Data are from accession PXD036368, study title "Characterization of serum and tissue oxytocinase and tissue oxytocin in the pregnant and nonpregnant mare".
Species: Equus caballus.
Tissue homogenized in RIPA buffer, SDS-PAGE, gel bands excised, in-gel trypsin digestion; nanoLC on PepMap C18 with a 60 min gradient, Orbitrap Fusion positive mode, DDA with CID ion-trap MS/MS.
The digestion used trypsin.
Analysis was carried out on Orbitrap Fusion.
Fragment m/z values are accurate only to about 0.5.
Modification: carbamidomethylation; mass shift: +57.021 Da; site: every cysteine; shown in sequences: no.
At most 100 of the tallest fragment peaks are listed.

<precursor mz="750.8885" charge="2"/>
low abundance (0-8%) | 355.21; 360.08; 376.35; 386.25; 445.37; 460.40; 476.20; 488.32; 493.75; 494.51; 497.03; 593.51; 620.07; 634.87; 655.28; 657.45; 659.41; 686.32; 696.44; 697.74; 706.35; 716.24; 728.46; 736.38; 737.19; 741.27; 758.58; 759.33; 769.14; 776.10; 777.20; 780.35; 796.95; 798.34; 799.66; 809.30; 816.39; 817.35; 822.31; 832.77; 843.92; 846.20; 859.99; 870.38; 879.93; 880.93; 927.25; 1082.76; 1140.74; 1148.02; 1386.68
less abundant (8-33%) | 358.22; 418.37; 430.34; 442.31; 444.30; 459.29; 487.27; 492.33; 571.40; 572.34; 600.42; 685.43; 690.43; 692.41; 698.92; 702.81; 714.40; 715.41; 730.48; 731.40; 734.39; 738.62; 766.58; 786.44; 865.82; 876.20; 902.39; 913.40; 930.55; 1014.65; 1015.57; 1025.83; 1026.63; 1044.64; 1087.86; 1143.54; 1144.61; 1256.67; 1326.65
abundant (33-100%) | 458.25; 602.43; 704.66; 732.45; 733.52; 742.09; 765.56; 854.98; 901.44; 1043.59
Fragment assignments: 458.25 [y4]; 571.40 [y5 +L]; 685.43 [y6 +N]; 786.44 [y7 +T]; 901.44 [y8 +D]; 1014.65 [y9 +L]; 1143.54 [y10 +E]; 1256.67 [y11 +L]; 358.22 [b3 +PFL]; 487.27 [b4 +E]; 600.42 [b5 +L]; 715.41 [b6 +D]; 816.39 [b7 +T]; 930.55 [b8 +N]; 1043.59 [b9 +L]; 1140.74 [b10 +P]; 1326.65 [b12 +AD]; 1386.68 [y12-NH3]; 798.34 [b7-H2O]; 913.40 [b8-NH3]; 742.09 [p-H2O²⁺]; 488.32 [b4+i]; 686.32 [y6+i]; 716.24 [b6+i]; 902.39 [y8+i]; 1015.57 [y9+i]; 1044.64 [b9+i]; 1144.61 [y10+i]
Best hit: PFLELDTNLPADR
Conf.: 0.99
Mods: none | Chemical formula: C67H105N17O22 | Mass error: +0.3 ppm | Bonds covered: 10 of 12 | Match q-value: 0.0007 | Protein: D-dopachrome decarboxylase (DDT, A0A9L0T8N9) | Residues: 2-14 | Taxon: Equus caballus | Neutral mass: 1499.762 Da